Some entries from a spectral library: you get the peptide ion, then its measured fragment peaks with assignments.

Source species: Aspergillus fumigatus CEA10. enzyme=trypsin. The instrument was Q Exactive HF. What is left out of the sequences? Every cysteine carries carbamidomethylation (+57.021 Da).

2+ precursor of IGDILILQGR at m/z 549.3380
- mz 120.081 int 13
- mz 129.103 int 14
- mz 133.086 int 14
- mz 136.076 int 17
- mz 144.102 int 58
- mz 166.250 int 8
- mz 171.112 int 12 id b2+
- mz 175.119 int 22 id y1+
- mz 199.180 int 23 id int IL-CO
- mz 201.123 int 22
- mz 216.643 int 10
- mz 216.664 int 25
- mz 227.175 int 19 id int IL
- mz 232.139 int 13 id y2+
- mz 242.149 int 13 id int LQ
- mz 266.094 int 10
- mz 282.128 int 12
- mz 283.082 int 9
- mz 283.113 int 11
- mz 286.139 int 100 id b3+
- mz 300.136 int 60
- mz 301.101 int 10
- mz 319.115 int 12
- mz 354.206 int 8
- mz 360.200 int 17 id y3+
- mz 371.227 int 24 id a4+
- mz 399.224 int 23 id b4+
- mz 463.256 int 31
- mz 473.282 int 46 id y4+
- mz 531.286 int 85
- mz 561.086 int 10
- mz 586.367 int 63 id y5+
- mz 602.451 int 8
- mz 695.835 int 9
- mz 699.451 int 66 id y6+
- mz 812.534 int 15 id y7+
- mz 984.580 int 40 id y9+
Estimated probability: 99%

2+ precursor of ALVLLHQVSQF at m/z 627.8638
- mz 120.081 int 100 id imm F
- mz 129.065 int 7
- mz 129.103 int 32
- mz 130.087 int 12
- mz 136.076 int 62
- mz 147.113 int 18
- mz 150.066 int 6
- mz 155.093 int 9
- mz 157.134 int 98 id a2+
- mz 166.086 int 42 id y1+
- mz 169.134 int 9
- mz 173.128 int 6
- mz 175.119 int 23
- mz 181.061 int 11
- mz 183.150 int 57
- mz 185.129 int 86 id b2+
- mz 185.165 int 8
- mz 191.084 int 7
- mz 197.129 int 9
- mz 198.088 int 10
- mz 199.072 int 10
- mz 199.180 int 6
- mz 201.123 int 9
- mz 211.144 int 18
- mz 211.179 int 7
- mz 213.159 int 6
- mz 215.138 int 9
- mz 216.041 int 11
- mz 216.098 int 47
- mz 223.156 int 9
- mz 225.123 int 7
- mz 231.114 int 12
- mz 234.145 int 19
- mz 239.175 int 12
- mz 242.150 int 10
- mz 243.132 int 10
- mz 244.166 int 8
- mz 249.160 int 28
- mz 251.149 int 21
- mz 266.125 int 31
- mz 276.134 int 36 id y2-H2O+
- mz 276.164 int 9
- mz 277.118 int 26 id y2-NH3+
- mz 284.197 int 35 id b3+
- mz 306.156 int 14
- mz 317.113 int 10
- mz 326.243 int 7 id int LVL
- mz 339.202 int 8
- mz 347.183 int 9
- mz 347.230 int 8
- mz 353.180 int 6
- mz 364.149 int 8 id y3-NH3+
- mz 364.236 int 16 id int LLH
- mz 365.193 int 15 id int HQV
- mz 371.193 int 6
- mz 379.208 int 21 id int LHQ
- mz 381.260 int 6
- mz 397.281 int 17 id b4+
- mz 434.213 int 12
- mz 450.283 int 7
- mz 462.210 int 12
- mz 463.304 int 11 id int VLLH
- mz 474.300 int 15
- mz 478.276 int 10 id int LHQV
- mz 480.333 int 9
- mz 492.294 int 15 id int LLHQ
- mz 510.364 int 7 id b5+
- mz 562.319 int 13
- mz 589.335 int 7
- mz 591.253 int 21
- mz 591.362 int 36
- mz 592.356 int 12
- mz 638.373 int 8
- mz 639.367 int 6
- mz 647.424 int 16 id b6+
- mz 660.382 int 9
- mz 664.442 int 10
- mz 678.390 int 6
- mz 690.428 int 8
- mz 691.399 int 6
- mz 702.419 int 7
- mz 704.336 int 8
- mz 705.337 int 12
- mz 719.327 int 8
- mz 759.441 int 6
- mz 765.429 int 12
- mz 766.425 int 22
- mz 767.432 int 24
- mz 775.483 int 25 id b7+
- mz 803.459 int 10
- mz 805.401 int 6
- mz 833.379 int 10
- mz 834.377 int 12
- mz 874.550 int 10 id b8+
- mz 880.515 int 8
- mz 926.552 int 8
- mz 943.571 int 13 id b9-H2O+
- mz 961.588 int 7 id b9+
- mz 976.559 int 18
- mz 977.564 int 31
Estimated probability: 99%

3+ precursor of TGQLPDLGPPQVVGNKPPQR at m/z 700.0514
- mz 127.087 int 8 id int GP-CO
- mz 129.066 int 8
- mz 130.086 int 7
- mz 136.076 int 12
- mz 147.113 int 9
- mz 155.082 int 10 id int GP
- mz 159.077 int 32 id b2+
- mz 175.120 int 10 id y1+
- mz 176.104 int 19
- mz 186.088 int 10 id int GQ
- mz 197.128 int 8
- mz 201.087 int 9
- mz 213.087 int 24 id int PD
- mz 230.671 int 7
- mz 259.142 int 9 id a3+
- mz 279.133 int 11
- mz 287.135 int 100 id b3+
- mz 326.168 int 13
- mz 355.198 int 15
- mz 400.224 int 22 id b4+
- mz 480.251 int 12 id b5-NH3+
- mz 497.283 int 58 id y4+
- mz 625.383 int 9 id y5+
- mz 796.440 int 27 id y7+
- mz 895.510 int 25 id y8+
- mz 1219.694 int 22 id y11+
- mz 1316.729 int 8 id y12+
Estimated probability: 99%